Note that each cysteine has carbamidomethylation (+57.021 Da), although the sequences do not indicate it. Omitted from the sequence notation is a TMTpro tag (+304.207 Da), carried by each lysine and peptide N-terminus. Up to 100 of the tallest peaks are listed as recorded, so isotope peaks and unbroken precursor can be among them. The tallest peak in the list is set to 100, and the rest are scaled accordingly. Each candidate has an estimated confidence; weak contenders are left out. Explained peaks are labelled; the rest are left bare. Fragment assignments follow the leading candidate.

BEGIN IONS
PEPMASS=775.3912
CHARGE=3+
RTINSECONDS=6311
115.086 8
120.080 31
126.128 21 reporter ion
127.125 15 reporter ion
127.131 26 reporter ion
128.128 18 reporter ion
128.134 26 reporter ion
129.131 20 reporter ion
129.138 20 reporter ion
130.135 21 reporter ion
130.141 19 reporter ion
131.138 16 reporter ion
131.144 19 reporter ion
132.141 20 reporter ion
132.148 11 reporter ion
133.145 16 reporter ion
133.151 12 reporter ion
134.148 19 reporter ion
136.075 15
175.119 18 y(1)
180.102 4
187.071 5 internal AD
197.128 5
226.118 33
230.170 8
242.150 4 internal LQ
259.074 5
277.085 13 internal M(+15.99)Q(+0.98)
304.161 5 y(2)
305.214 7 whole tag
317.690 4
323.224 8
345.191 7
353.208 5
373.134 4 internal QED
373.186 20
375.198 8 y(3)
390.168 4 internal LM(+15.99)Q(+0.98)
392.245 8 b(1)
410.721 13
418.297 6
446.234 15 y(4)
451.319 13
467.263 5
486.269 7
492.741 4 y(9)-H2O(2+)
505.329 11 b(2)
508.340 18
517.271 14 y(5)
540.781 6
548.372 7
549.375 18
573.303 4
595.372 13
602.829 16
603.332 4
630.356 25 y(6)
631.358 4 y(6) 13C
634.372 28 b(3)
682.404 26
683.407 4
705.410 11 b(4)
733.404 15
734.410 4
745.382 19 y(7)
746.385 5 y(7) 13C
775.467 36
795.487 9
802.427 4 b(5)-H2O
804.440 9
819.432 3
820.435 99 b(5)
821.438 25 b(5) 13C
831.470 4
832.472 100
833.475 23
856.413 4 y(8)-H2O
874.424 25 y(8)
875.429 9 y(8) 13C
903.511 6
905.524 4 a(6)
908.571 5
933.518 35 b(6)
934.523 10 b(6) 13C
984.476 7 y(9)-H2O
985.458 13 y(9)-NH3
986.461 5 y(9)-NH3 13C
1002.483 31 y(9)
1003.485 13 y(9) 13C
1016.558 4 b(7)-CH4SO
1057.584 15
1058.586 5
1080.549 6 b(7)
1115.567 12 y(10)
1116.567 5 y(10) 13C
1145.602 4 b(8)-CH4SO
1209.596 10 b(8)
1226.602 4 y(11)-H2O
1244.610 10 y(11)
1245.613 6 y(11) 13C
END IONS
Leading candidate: SLEADLM(+15.99)Q(+0.98)LQEDLAAAER, firm
Mods: oxidation on M7 and deamidation on Q8
Theoretical neutral mass: 2323.1538 Da
Error: -0.9 ppm
Matched intensity: 61%
Cleavages seen: 17 of 17
Source protein: Myosin-11 (MYH11, P35749)
Protein positions: 1684-1701
Taxon: Homo sapiens
Neutral mass: 2323.152 Da
Residues the ladder does not order: none

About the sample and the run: Source species: Homo sapiens. Peptides were generated by digestion with trypsin. For these measurements the instrument was Orbitrap Exploris 480 and fragmentation was done by HCD.